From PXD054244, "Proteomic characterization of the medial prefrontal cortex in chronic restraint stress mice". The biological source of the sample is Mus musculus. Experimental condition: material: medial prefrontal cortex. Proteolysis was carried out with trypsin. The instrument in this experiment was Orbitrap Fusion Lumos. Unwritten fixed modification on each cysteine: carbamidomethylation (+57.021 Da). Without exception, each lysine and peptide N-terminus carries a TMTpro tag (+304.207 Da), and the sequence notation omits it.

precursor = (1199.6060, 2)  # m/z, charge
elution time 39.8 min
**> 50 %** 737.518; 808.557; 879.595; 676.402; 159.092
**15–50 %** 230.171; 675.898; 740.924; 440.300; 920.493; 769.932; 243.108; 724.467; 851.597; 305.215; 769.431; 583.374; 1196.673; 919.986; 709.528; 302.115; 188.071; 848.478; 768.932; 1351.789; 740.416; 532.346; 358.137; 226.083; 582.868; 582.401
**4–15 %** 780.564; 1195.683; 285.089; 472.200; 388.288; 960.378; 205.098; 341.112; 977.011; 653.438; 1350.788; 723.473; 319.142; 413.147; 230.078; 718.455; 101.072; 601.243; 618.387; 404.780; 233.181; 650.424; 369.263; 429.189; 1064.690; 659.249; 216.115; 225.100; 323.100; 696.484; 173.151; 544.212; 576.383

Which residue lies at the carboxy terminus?
W, that is, tryptophan.

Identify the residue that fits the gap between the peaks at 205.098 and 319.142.
With a residue mass of 114.043, asparagine (N) matches the gap of 114.044.

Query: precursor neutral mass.
That works out to 2397.197 Da: (m/z − 1.00728) × 2.

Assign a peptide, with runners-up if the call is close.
{"KAAPSTADEGWDNQNW": "near certain"}

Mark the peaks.
Imm-Q: 101.07
Imm-W: 159.09
y1: 205.10
y2-NH3: 302.12
tag ion: 305.22
y2: 319.14
internal-DNQ: 358.14
y3-H2O: 429.19
y4-NH3: 544.21
y5-NH3: 659.25
b8(2+): 675.90
b8(2+) 13C: 676.40
a1: 709.53
b1: 737.52
b9(2+): 740.42
b10(2+): 768.93
b10(2+) 13C: 769.43
b10(2+) 13C2: 769.93
a2: 780.56
b2: 808.56
a3: 851.60
b3: 879.60
b8: 1350.79
b8 13C: 1351.79